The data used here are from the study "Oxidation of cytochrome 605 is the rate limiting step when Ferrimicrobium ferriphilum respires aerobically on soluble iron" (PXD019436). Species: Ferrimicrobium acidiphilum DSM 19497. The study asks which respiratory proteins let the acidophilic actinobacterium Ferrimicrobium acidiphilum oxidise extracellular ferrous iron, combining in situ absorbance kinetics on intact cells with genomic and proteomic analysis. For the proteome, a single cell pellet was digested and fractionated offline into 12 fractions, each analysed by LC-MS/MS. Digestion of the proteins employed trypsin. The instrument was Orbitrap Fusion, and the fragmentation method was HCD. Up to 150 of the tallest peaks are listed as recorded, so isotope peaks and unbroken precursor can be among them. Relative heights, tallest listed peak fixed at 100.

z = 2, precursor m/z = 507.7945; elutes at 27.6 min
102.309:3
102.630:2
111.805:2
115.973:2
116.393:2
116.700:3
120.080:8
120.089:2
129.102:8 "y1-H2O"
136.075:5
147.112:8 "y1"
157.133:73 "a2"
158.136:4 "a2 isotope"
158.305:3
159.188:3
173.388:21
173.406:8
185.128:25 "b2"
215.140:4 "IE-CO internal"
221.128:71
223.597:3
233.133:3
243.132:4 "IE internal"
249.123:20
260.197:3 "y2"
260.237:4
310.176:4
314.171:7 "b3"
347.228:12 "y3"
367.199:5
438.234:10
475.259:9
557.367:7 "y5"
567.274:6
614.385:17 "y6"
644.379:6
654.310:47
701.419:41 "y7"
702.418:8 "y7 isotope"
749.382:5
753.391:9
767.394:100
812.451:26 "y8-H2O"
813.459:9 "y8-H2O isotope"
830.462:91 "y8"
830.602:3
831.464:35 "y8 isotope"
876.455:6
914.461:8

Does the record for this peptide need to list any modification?
No, none to report.

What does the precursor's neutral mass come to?
1013.574 Da. Working: subtract the proton mass 1.00728 from the m/z, then multiply by 2.

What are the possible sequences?
AIESGPLSLK
How sure: 0.99

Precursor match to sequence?
Taking 507.7951 as the calculated m/z, the error equals -1.2 ppm.

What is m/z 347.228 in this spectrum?
The m/z 347.228 peak is y3, meaning the last 3 residues (SLK), charge 1+.

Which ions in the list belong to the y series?
y1, y2, y3, y5, y6, y7 and y8.

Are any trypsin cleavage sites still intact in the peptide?
The peptide contains none.